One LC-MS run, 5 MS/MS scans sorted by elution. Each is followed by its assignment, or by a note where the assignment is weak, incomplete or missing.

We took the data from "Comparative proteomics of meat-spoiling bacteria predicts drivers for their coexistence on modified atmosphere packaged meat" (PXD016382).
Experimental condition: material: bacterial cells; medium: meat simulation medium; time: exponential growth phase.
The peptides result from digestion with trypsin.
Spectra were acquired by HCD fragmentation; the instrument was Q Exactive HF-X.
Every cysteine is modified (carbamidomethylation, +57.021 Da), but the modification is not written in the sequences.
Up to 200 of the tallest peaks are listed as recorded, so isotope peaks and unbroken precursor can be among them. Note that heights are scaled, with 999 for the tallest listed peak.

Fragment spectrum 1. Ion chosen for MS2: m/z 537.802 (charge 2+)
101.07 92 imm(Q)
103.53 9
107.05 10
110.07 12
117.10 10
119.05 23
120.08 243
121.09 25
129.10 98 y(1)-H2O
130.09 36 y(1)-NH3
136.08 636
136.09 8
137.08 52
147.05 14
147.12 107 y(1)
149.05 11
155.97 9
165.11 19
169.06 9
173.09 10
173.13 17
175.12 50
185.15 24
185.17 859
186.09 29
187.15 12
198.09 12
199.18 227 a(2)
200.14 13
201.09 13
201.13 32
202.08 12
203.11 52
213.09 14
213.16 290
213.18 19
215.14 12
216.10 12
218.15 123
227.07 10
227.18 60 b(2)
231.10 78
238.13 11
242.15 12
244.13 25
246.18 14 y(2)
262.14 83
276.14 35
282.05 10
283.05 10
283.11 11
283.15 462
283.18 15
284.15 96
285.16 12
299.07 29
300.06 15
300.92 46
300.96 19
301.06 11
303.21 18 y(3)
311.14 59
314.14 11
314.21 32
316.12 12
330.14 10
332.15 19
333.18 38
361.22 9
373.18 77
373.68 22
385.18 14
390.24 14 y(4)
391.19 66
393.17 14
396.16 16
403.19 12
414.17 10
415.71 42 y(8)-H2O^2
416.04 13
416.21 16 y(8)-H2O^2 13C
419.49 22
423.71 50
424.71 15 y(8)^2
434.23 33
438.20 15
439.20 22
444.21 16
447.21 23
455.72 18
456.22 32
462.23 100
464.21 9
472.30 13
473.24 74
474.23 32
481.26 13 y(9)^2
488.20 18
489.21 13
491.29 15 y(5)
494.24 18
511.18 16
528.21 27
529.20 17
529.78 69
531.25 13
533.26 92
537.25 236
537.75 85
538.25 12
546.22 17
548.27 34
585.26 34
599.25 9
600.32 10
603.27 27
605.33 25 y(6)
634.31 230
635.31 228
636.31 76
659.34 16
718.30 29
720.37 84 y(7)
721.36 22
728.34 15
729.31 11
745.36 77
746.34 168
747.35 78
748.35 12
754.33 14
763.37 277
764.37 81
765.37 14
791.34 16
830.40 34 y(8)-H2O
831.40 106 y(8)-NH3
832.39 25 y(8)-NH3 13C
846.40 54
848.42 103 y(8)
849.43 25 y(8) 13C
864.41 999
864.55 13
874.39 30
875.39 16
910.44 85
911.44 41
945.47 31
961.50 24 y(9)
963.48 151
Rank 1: IIQN(deam)NTSGVK
Chance of being right: 80%
Alternatives: IIQNN(deam)TSGVK (prob. 10%)

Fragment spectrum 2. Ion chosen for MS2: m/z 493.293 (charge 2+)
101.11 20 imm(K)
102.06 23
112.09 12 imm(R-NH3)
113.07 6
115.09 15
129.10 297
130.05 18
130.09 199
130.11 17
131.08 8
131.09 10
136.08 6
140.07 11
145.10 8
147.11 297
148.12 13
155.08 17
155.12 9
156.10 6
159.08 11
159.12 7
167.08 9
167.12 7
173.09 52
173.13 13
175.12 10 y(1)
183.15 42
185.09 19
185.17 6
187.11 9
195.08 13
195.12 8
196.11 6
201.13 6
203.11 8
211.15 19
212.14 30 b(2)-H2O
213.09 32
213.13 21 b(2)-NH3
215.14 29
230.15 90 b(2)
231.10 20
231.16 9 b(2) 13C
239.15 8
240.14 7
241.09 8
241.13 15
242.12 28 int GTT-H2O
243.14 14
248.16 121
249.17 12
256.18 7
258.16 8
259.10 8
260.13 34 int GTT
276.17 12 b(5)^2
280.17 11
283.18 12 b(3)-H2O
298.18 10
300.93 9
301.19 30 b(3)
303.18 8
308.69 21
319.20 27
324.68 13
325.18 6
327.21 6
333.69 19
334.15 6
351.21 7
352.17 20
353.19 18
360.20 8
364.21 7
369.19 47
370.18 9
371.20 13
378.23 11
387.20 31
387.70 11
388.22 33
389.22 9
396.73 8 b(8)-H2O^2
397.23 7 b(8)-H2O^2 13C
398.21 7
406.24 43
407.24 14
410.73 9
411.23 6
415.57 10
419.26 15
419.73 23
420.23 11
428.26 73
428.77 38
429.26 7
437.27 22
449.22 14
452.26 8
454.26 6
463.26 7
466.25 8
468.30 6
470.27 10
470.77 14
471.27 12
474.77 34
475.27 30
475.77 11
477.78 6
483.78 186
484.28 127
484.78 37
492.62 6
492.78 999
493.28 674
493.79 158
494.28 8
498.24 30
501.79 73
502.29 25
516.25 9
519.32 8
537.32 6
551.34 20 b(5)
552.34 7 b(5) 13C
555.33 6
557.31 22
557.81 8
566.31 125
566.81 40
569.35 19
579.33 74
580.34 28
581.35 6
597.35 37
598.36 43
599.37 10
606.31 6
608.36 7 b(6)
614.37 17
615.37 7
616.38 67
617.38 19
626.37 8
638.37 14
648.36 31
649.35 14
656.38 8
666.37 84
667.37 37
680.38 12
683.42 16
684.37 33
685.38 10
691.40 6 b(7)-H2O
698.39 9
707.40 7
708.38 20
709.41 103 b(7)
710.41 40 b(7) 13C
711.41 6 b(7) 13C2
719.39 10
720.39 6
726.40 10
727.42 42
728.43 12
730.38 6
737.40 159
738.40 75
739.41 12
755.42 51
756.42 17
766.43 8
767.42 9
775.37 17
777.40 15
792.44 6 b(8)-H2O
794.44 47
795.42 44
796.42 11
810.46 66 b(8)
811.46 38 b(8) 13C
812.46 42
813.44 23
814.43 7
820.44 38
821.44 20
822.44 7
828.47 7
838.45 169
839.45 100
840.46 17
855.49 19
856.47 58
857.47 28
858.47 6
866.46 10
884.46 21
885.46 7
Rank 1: TKALHGTTR via the M+1 peak
Chance of being right: 35%
Alternatives: none in contention

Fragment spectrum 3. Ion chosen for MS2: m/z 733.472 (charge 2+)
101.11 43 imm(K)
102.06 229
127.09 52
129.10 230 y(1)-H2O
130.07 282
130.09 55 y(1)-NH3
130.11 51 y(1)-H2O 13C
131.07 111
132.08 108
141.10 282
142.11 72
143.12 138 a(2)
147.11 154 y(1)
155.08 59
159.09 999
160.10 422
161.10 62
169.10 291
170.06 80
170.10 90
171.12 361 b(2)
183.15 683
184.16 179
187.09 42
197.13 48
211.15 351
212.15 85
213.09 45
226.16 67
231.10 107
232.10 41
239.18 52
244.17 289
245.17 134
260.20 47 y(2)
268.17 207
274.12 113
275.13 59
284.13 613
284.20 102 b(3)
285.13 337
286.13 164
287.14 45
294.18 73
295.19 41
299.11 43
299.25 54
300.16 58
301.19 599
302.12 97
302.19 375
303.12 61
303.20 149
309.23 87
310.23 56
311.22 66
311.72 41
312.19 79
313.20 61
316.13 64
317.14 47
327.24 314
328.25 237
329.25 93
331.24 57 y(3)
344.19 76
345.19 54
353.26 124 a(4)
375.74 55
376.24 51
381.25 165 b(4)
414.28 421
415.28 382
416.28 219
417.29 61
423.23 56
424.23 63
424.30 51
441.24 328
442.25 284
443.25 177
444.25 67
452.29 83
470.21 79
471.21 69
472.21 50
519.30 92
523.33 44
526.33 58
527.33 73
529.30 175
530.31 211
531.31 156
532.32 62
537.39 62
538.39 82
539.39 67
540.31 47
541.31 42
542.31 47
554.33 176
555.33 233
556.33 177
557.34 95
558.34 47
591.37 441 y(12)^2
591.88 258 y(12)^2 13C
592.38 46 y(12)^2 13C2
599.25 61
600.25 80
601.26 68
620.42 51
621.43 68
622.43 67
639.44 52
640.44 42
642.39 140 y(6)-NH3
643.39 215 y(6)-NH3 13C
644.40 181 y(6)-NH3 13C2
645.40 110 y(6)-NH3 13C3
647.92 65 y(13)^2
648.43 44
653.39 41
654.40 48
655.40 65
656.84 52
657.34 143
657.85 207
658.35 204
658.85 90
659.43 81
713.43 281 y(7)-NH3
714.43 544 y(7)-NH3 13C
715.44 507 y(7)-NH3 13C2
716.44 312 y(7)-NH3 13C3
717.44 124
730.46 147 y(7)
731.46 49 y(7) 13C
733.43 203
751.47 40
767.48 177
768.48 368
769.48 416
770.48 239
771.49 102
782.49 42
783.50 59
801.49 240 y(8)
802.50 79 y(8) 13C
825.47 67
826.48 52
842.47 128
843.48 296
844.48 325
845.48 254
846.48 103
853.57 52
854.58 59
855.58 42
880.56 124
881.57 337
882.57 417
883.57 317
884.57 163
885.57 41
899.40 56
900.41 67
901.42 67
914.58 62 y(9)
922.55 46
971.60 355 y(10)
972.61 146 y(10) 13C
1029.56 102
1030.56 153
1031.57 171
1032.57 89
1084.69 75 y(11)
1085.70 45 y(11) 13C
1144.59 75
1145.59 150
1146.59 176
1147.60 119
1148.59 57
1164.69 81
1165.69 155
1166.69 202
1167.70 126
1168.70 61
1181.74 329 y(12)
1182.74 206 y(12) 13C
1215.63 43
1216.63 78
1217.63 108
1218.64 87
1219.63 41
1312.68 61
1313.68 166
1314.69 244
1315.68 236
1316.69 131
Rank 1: AVIPLGLAASQIAIK via the M+1 peak
Chance of being right: 98%
Alternatives: none in contention

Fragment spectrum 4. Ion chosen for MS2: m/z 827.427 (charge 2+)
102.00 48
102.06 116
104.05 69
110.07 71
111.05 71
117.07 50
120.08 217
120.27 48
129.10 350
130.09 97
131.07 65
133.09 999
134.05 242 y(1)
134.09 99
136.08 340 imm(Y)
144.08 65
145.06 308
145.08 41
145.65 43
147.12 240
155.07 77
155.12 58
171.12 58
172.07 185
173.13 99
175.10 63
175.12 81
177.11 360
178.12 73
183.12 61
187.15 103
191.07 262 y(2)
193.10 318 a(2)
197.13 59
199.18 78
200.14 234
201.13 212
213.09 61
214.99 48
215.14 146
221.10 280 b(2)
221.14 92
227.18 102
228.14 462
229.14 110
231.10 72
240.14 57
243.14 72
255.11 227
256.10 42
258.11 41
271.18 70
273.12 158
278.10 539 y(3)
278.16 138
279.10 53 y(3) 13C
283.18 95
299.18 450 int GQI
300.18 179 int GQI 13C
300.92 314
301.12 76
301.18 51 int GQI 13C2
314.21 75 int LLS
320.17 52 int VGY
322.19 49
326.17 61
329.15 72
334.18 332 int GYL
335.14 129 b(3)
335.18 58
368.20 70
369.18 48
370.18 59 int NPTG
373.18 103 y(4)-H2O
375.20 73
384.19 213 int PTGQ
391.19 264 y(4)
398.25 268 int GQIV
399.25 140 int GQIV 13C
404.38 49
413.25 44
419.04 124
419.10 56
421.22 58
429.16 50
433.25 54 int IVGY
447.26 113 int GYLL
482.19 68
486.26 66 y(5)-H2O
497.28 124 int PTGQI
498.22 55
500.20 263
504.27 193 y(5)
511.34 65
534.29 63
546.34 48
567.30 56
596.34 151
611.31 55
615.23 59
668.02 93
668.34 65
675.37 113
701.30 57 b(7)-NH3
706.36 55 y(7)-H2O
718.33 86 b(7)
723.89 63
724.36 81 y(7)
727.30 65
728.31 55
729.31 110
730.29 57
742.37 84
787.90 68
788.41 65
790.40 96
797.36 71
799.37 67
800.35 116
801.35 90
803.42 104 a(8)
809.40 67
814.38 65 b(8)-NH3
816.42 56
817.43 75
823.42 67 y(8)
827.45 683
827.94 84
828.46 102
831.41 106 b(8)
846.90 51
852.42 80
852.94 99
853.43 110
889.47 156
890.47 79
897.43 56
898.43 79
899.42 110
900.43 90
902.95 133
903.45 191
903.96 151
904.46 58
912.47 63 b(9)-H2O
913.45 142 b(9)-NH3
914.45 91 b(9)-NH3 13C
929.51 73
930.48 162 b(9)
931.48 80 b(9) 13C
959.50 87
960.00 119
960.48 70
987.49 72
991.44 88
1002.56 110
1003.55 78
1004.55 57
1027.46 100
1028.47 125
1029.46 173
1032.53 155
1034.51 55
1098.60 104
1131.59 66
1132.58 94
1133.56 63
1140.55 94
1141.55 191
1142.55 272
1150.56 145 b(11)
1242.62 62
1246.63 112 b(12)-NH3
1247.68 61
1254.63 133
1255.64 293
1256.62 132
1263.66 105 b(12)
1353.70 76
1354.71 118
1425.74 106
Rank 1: GYNPTGQIVGYLLSGD
Chance of being right: 99%
Alternatives: none in contention

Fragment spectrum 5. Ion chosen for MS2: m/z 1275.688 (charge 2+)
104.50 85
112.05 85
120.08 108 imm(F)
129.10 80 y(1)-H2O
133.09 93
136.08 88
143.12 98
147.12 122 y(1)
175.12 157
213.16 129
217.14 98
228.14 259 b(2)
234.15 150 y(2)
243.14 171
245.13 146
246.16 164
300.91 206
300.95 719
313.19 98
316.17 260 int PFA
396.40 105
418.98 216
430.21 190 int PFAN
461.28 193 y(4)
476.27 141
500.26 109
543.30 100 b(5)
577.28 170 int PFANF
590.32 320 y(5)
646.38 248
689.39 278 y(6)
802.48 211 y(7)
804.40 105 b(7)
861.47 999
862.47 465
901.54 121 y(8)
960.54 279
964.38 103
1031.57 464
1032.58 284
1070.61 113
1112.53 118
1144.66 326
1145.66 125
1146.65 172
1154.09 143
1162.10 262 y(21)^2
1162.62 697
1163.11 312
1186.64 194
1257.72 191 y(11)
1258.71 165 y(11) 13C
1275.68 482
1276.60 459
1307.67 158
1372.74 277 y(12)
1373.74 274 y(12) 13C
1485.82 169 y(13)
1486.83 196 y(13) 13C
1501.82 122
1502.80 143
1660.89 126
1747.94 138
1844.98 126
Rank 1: VQPFANFSSSLN(deam)NIEVIVENISK
Chance of being right: 80%
Alternatives: none in contention